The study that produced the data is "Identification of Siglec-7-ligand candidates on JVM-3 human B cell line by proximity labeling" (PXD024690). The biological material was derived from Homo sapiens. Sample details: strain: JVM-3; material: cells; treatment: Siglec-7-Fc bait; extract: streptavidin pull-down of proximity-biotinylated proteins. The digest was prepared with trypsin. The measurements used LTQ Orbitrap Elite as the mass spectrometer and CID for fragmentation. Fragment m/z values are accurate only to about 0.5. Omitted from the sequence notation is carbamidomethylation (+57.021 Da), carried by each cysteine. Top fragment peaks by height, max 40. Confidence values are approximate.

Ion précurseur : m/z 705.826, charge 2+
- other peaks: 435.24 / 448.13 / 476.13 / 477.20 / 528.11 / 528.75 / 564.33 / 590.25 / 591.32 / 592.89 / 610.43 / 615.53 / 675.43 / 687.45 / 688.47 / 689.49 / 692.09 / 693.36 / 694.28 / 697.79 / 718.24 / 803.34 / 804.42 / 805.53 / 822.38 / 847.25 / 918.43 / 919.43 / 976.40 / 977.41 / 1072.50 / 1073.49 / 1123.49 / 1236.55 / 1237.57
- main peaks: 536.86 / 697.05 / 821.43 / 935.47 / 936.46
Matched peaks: [(435.24, "y3"), (448.13, "a3"), (476.13, "b3"), (477.20, "b3 iso1"), (536.86, "y8^2+"), (564.33, "y4"), (590.25, "b4"), (591.32, "b4 iso1"), (610.43, "y9^2+"), (675.43, "y5-H2O"), (693.36, "y5"), (694.28, "y5 iso1"), (697.05, "parent-H2O^2+"), (697.79, "parent-NH3^2+"), (718.24, "b5"), (803.34, "y6-H2O"), (821.43, "y6"), (822.38, "y6 iso1"), (847.25, "b6"), (918.43, "y7-NH3"), (919.43, "y7-NH3 iso1"), (935.47, "y7"), (936.46, "y7 iso1"), (976.40, "b7"), (977.41, "b7 iso1"), (1072.50, "y8"), (1073.49, "y8 iso1"), (1123.49, "b8"), (1236.55, "b9"), (1237.57, "b9 iso1")]
Call: [+27.9949]-YFHNQEEFLR, probable
Calculated monoisotopic mass: 1409.6364 Da
Share of listed intensity explained: 89%
Bond coverage: 9 of 9
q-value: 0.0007
Protein: HLA class II histocompatibility antigen, DR beta 3 chain (HLA-DRB3, P79483)
Residues: 59-68
Species: Homo sapiens
Precursor neutral mass: 1409.637 Da
Stretches of unproven order: none